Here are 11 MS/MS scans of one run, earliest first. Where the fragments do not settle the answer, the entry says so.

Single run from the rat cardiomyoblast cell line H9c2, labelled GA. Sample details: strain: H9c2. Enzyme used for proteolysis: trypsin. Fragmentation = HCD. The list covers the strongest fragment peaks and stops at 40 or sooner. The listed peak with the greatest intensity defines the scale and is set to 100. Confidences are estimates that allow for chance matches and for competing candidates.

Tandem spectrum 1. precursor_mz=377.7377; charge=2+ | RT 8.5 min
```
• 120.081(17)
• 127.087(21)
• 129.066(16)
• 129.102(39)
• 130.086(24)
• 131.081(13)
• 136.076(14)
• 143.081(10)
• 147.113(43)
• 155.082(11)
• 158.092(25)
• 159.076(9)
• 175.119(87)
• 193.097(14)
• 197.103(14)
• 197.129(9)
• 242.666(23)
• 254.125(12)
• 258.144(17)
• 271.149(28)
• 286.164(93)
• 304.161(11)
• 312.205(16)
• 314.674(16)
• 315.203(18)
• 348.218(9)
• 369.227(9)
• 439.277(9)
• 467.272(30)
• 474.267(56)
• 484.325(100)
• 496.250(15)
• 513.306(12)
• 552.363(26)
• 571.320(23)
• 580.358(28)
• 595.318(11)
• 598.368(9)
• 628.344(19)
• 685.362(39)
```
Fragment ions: nothing assigned
Suggested sequence: none found

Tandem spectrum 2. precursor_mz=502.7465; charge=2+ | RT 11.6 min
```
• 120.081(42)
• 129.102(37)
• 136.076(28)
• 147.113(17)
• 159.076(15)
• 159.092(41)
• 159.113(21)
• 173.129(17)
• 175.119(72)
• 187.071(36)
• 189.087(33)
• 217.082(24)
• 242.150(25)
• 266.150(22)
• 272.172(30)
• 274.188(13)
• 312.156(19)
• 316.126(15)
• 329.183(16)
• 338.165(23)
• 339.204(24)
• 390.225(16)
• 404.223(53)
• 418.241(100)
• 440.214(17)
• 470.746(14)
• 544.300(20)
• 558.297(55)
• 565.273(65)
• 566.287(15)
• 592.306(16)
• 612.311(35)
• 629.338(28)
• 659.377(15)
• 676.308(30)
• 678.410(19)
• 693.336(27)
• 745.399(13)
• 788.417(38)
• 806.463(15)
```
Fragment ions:
mz,ion
175.12,y1
659.38,y5
788.42,y6
217.08,b2
189.09,a2
Suggested sequence: SEEELLER
Estimated probability: 0.50

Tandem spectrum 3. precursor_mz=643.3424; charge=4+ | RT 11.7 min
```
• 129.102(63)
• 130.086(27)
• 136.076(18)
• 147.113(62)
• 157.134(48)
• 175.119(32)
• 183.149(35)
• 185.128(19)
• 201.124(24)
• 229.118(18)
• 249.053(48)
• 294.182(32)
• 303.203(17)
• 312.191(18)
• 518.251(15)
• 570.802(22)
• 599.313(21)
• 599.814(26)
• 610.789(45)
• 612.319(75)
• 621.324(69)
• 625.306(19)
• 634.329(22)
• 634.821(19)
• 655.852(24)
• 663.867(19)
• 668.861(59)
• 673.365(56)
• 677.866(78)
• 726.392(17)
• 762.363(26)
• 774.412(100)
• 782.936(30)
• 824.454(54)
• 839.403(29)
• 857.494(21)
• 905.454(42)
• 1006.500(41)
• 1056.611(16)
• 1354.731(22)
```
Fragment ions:
mz,ion
147.11,y1
303.20,y3
673.37,y6
774.41,y7
905.45,y8
1006.50,y9
185.13,b2
570.80,b11^2
621.32,b12^2
1354.73,b13
677.87,b13^2
726.39,b14^2
782.94,b15^2
129.10,y1-18
130.09,y1-17
599.81,y11-18^2
612.32,b12-18^2
668.86,b13-18^2
824.45,b16-18^2
157.13,a2
294.18,int. TLP-18
312.19,int. TLP
Suggested sequence: ALGSHVIHSTHTLPLTMTNQQGVK
Estimated probability: 0.90

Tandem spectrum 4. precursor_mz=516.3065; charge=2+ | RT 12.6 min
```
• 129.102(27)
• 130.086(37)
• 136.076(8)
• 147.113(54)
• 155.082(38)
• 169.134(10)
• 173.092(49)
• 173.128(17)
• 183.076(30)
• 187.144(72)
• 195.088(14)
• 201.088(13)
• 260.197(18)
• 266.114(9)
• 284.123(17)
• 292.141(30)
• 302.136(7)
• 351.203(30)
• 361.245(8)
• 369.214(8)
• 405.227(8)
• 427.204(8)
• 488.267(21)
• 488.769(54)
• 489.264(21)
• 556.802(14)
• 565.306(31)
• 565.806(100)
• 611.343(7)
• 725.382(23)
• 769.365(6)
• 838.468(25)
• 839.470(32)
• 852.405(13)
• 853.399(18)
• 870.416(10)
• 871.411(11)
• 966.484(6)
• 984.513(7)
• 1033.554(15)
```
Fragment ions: nothing assigned
Suggested sequence: no confident match
A peptide near this m/z would explain some peaks: EATIPGHLNSYTIK/3 at m/z 515.28, with y1 147.11, b2 201.09, y2 260.20, b3 302.14, y3 361.25, y5 611.34, y6 725.38, y7 838.47

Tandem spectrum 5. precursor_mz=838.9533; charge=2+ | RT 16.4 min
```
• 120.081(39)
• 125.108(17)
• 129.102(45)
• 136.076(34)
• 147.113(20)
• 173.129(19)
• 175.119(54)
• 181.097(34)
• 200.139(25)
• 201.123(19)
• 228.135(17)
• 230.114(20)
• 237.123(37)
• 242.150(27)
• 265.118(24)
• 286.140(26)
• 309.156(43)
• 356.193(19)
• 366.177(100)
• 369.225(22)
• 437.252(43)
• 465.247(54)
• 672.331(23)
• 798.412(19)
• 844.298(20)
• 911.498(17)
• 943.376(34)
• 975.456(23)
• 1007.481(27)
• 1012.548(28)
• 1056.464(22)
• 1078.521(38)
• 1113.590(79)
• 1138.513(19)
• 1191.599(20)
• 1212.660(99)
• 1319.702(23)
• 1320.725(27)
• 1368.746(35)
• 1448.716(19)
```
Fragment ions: nothing assigned
Suggested sequence: no confident match

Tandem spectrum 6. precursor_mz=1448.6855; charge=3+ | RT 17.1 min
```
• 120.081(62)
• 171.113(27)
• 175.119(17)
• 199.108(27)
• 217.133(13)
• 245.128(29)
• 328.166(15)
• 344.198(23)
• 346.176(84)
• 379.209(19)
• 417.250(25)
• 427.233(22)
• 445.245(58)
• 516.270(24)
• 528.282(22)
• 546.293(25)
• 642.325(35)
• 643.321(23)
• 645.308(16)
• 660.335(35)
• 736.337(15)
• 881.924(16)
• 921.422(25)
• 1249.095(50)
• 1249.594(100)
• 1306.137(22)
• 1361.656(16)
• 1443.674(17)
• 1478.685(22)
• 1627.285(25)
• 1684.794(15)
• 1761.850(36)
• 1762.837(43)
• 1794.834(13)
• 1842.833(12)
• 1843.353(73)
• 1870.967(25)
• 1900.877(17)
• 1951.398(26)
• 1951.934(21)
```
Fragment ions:
mz,ion
175.12,y1
379.21,y3
516.27,y4
645.31,y5
921.42,y7
1478.69,y12
1761.85,y15
1249.10,y22^2
199.11,b2
346.18,b3
445.25,b4
546.29,b5
660.34,b6
328.17,b3-18
427.23,b4-18
528.28,b5-18
642.33,b6-18
171.11,a2
417.25,a4
217.13,int. PF-28
245.13,int. PF
344.20,int. PFV
120.08,immonium F
1249.59,y22^2+i
Suggested sequence: TPFVTNPGYDTENGIQLPGTSHQQPSVGQQMIFEEHGFR
Estimated probability: 0.90

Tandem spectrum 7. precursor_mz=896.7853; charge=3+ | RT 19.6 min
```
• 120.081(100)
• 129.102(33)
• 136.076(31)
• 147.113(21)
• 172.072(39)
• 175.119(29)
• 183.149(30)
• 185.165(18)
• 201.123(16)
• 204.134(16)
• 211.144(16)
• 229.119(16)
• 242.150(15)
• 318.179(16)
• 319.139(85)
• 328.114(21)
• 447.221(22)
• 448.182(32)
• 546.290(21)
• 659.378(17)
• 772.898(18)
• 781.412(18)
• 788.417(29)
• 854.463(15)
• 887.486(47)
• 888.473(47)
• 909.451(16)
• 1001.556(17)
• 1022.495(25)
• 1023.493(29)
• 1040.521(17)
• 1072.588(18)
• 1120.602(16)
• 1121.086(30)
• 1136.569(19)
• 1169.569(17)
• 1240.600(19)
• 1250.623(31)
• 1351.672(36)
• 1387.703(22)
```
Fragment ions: nothing assigned
Suggested sequence: unassigned
A peptide near this m/z would explain some peaks: NGFEPASLKEEVGEEAIVELVENGK/3 at m/z 896.45, with y1 147.11, b2 172.07, y2 204.13, y3 318.18, b3 319.14, y4 447.22, b4 448.18, y5 546.29, y7 788.42, y8 887.49

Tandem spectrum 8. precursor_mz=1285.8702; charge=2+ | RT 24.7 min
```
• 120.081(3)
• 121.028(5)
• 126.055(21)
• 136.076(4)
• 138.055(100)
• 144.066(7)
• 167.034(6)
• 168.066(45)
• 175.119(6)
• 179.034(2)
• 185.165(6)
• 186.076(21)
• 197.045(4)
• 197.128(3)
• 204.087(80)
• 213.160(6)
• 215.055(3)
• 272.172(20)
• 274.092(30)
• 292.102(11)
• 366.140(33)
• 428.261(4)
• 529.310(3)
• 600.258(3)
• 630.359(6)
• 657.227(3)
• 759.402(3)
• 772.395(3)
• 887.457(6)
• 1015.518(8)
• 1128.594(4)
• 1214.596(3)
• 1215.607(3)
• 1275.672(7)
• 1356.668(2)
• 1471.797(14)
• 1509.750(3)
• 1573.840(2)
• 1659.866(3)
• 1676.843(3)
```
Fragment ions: nothing assigned
Suggested sequence: unassigned

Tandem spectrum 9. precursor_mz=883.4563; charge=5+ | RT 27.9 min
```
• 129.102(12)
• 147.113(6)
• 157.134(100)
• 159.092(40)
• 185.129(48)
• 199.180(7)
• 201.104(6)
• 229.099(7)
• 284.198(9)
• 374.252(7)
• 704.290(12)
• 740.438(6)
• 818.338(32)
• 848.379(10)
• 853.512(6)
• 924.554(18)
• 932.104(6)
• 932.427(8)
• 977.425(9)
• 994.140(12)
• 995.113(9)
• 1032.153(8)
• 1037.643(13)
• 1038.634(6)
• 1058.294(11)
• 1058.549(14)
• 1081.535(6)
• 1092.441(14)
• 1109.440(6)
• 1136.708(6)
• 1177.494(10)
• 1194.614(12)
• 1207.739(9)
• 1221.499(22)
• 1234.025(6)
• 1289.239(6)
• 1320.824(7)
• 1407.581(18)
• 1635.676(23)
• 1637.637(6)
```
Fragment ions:
mz,ion
147.11,y1
374.25,y3
848.38,y7
977.43,y8
1092.44,y9
1221.50,y10
1407.58,y11
704.29,y11^2
1635.68,y13
818.34,y13^2
1177.49,y19^2
1234.03,y20^2
932.10,y23^3
994.14,y24^3
185.13,b2
284.20,b3
924.55,b9
1037.64,b10
1207.74,b12
1320.82,b13
129.10,y1-18
157.13,a2
159.09,immonium W
Suggested sequence: AIVDGNLKLILGLIWTLILHYSISMPMWEDEDDEDARK
Estimated probability: 0.90

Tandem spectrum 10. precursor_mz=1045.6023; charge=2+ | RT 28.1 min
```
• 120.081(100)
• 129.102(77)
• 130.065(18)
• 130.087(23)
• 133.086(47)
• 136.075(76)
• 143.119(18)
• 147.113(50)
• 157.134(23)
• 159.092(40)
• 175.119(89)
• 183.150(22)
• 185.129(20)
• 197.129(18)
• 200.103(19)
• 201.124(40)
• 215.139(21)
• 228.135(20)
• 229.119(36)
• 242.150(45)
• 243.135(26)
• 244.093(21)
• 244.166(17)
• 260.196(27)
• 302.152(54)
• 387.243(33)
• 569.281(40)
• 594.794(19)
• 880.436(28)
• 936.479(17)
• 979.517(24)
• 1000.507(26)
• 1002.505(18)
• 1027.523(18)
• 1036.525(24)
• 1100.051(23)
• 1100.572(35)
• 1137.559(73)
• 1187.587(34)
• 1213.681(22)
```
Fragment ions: nothing assigned
Suggested sequence: no peptide assigned

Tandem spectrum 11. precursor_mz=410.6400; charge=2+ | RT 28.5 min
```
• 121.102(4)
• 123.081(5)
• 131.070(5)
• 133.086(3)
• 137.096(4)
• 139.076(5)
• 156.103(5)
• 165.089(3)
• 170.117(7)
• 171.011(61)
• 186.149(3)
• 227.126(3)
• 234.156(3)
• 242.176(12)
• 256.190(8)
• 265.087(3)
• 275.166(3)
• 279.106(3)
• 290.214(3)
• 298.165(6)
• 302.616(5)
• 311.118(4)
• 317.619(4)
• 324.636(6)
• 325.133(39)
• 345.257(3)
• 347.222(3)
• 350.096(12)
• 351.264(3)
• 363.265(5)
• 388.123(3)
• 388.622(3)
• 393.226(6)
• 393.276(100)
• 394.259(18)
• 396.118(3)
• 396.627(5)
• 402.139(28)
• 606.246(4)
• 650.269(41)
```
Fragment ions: nothing assigned
Suggested sequence: no peptide assigned